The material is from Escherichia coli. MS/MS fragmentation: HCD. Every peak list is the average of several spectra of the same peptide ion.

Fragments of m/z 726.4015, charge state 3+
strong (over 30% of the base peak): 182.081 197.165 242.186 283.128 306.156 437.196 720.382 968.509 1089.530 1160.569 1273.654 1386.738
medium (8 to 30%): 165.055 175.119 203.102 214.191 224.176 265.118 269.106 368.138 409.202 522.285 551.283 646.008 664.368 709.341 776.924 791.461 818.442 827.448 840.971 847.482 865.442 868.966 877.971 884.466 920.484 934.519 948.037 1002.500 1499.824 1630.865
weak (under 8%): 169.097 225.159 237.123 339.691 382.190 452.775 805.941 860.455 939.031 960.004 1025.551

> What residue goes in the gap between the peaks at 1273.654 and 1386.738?
Observed 113.084, residue mass 113.084, matched to leucine or isoleucine (L/I).

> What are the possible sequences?
KIPAHMIIIASHRPDITTY
Posterior probability: 0.99

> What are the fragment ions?
182.081 [y1]; 283.128 [y2]; 709.341 [y6]; 865.442 [y7]; 1002.500 [y8]; 1089.530 [y9]; 1160.569 [y10]; 1273.654 [y11]; 1386.738 [y12]; 1499.824 [y13]; 1630.865 [y14]; 884.466 [y15²⁺]; 968.509 [y17²⁺]; 646.008 [y17³⁺]; 242.186 [b2]; 339.691 [b6²⁺]; 791.461 [b7]; 452.775 [b8²⁺]; 840.971 [b15²⁺]; 948.037 [b17²⁺]; 265.118 [y2-H2O]; 960.004 [y17-NH3²⁺]; 224.176 [b2-H2O]; 225.159 [b2-NH3]; 939.031 [b17-H2O²⁺]; 214.191 [a2]; 169.097 [PA internal]; 203.102 [TT internal]; 269.106 [HM internal]; 306.156 [PAH internal]; 382.190 [HMI internal]; 437.196 [PAHM internal]